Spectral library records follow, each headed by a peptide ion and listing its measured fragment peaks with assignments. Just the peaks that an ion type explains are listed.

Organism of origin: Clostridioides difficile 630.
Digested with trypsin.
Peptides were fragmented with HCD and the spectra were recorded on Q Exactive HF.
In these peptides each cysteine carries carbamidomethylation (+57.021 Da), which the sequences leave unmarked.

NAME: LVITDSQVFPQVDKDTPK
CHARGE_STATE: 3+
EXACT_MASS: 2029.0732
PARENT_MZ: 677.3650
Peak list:
mass:101.072 height:6.1 label:imm Q
mass:120.081 height:23.4 label:imm F
mass:129.102 height:15.8 label:y1-H2O
mass:147.113 height:8.6 label:y1
mass:185.165 height:100.0 label:a2
mass:187.145 height:9.9 label:IT-CO internal
mass:213.160 height:49.0 label:b2
mass:215.140 height:11.6 label:IT internal
mass:216.098 height:15.1 label:SQ internal
mass:217.083 height:8.6 label:TD internal
mass:244.166 height:14.4 label:y2
mass:315.166 height:9.8 label:SQV internal
mass:331.125 height:7.0 label:DSQ internal
mass:345.214 height:6.1 label:y3
mass:430.196 height:10.6 label:DSQV internal
mass:432.174 height:9.8 label:TDSQ internal
mass:514.281 height:10.5 label:y9^2
mass:587.809 height:10.4 label:y10^2
mass:588.334 height:12.3 label:y5
mass:703.371 height:9.0 label:y6
mass:744.885 height:6.1 label:y13^2
mass:852.934 height:9.9 label:y15^2
mass:909.469 height:7.0 label:y16^2
mass:1009.530 height:8.9 label:y9-H2O
mass:1027.542 height:91.0 label:y9
mass:1174.610 height:45.7 label:y10
mass:1273.682 height:15.4 label:y11
END
Match probability: 99%